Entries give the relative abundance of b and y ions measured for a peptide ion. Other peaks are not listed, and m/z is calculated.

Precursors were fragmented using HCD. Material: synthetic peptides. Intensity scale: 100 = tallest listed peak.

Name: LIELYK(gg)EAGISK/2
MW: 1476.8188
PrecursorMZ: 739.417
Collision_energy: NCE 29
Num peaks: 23
147.113 14 y1
227.175 79 b2
234.145 46 y2
347.229 7 y3
356.218 72 b3
404.250 27 y4
423.738 4 y7^2
469.302 16 b4
475.287 30 y5
505.269 24 y8^2
561.811 18 y9^2
604.330 36 y6
626.333 35 y10^2
632.365 5 b5
682.875 25 y11^2
846.468 64 y7
874.503 5 b6
1009.531 100 y8
1074.583 5 b8
1122.615 64 y9
1131.604 6 b9
1244.688 5 b10
1251.658 91 y10

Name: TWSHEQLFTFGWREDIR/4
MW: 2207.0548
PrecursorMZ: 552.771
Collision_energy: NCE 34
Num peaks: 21
175.119 16 y1
288.134 6 b2
288.203 100 y2
375.166 1 b3
385.167 3 b6^2
403.230 2 y3
466.241 6 y7^2
512.225 2 b4
532.273 3 y4
539.775 14 y8^2
590.299 23 y9^2
611.973 9 y14^3
640.983 12 y15^3
663.833 22 y10^2
703.010 3 y16^3
720.375 9 y11^2
769.326 8 b6
784.404 13 y12^2
848.926 19 y13^2
882.410 6 b7
917.455 3 y14^2

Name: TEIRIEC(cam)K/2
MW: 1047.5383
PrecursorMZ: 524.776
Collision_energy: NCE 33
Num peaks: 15
147.113 24 y1
231.098 38 b2
307.143 65 y2
409.731 55 y6^2
436.186 4 y3
451.724 2 b7^2
474.253 12 y7^2
500.283 19 b4
549.270 6 y4
613.367 7 b5
705.371 14 y5
742.409 100 b6
818.455 43 y6
902.440 25 b7
947.498 11 y7

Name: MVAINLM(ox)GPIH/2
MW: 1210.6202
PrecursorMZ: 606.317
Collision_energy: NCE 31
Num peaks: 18
156.077 26 y1
231.116 100 b2
302.153 97 b3
342.181 3 y6^2
366.214 14 y3
399.202 3 y7^2
415.237 4 b4
423.235 46 y4
455.744 7 y8^2
491.263 4 y9^2
529.280 5 b5
570.270 41 y5
683.354 33 y6
797.397 93 y7
846.421 54 b8
910.482 37 y8
981.519 89 y9
1080.587 8 y10

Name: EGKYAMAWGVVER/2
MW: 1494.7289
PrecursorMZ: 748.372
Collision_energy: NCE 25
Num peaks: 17
175.119 9 y1
304.162 6 y2
315.166 26 b3
403.230 19 y3
478.230 48 b4
549.267 36 b5
559.320 51 y5
655.340 51 y11^2
680.307 24 b6
683.850 38 y12^2
745.399 79 y6
751.344 17 b7
816.436 92 y7
937.424 16 b8
947.477 82 y8
1018.514 99 y9
1181.577 100 y10

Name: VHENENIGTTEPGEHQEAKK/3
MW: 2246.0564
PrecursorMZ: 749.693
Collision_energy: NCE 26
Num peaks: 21
147.113 5 y1
237.135 55 b2
366.177 15 b3
370.706 3 y6^2
497.733 5 b9^2
512.265 78 y9^2
609.263 5 b5
706.344 14 y13^2
723.306 3 b6
762.886 5 y14^2
819.908 5 y15^2
836.390 17 b7
884.429 10 y16^2
893.411 3 b8
941.451 23 y17^2
951.417 4 b17^2
986.935 4 b18^2
1005.972 100 y18^2
1023.522 54 y9
1050.983 11 b19^2
1224.549 18 b11

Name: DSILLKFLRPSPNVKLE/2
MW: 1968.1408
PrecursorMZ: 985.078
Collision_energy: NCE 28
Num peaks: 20
316.150 29 b3
389.239 21 y3
429.234 36 b4
542.318 14 b5
699.404 7 y6
714.422 7 y12^2
770.964 7 y13^2
790.962 14 b14^2
817.482 7 b7
827.506 14 y14^2
855.009 100 b15^2
883.488 21 y8
911.551 100 b16^2
927.564 21 y16^2
1039.589 21 y9
1086.667 29 b9
1152.674 14 y10
1299.742 21 y11
1427.837 14 y12
1580.916 7 b14

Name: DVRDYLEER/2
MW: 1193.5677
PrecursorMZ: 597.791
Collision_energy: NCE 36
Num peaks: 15
175.119 25 y1
215.103 3 b2
304.162 38 y2
371.204 6 b3
433.204 4 y3
486.231 7 b4
490.743 5 y7^2
540.278 100 y8^2
546.288 6 y4
649.294 6 b5
709.352 15 y5
762.378 8 b6
824.378 17 y6
891.421 17 b7
1020.463 5 b8

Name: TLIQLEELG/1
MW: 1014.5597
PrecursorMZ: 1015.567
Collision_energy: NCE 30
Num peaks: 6
215.139 100 b2
328.223 56 b3
456.282 63 b4
569.366 34 b5
698.408 30 b6
827.451 25 b7

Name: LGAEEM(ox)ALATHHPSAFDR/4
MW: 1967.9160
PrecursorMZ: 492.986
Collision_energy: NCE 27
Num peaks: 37
171.113 26 b2
175.119 15 y1
242.150 4 b3
346.672 27 y6^2
356.505 1 y9^3
371.193 2 b4
380.184 2 y10^3
415.201 15 y7^2
417.879 6 y11^3
437.214 3 y3
441.558 2 y12^3
483.731 19 y8^2
487.898 2 b14^3
490.570 5 y13^3
500.235 11 b5
508.251 7 y4
533.584 11 y14^3
534.255 28 y9^2
569.773 92 y10^2
570.771 21 b11^2
576.598 14 y15^3
595.283 10 y5
600.277 34 y16^3
619.285 100 y17^3
626.315 51 y11^2
639.301 6 b12^2
647.271 16 b6
661.834 53 y12^2
692.336 63 y6
718.308 25 b7
735.351 22 y13^2
799.873 16 y14^2
829.395 18 y7
831.392 5 b8
864.394 7 y15^2
966.454 1 y8
1067.502 1 y9

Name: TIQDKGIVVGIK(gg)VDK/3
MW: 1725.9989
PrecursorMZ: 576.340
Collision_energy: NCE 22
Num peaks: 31
147.113 7 y1
215.139 23 b2
262.140 7 y2
343.198 3 b3
358.719 4 y5^2
361.208 8 y3
378.716 3 b7^2
387.229 17 y6^2
428.250 17 b8^2
436.764 33 y7^2
477.785 15 b9^2
486.298 9 y8^2
506.295 11 b10^2
562.837 3 b11^2
586.320 2 b5
603.346 19 y4
643.341 3 b6
683.906 3 b12^2
692.912 8 y12^2
716.430 14 y5
756.425 33 b7
756.941 100 y13^2
773.452 71 y6
790.954 7 b14^2
813.483 3 y14^2
855.493 49 b8
872.520 33 y7
954.562 9 b9
971.588 5 y8
1011.583 8 b10
1124.667 2 b11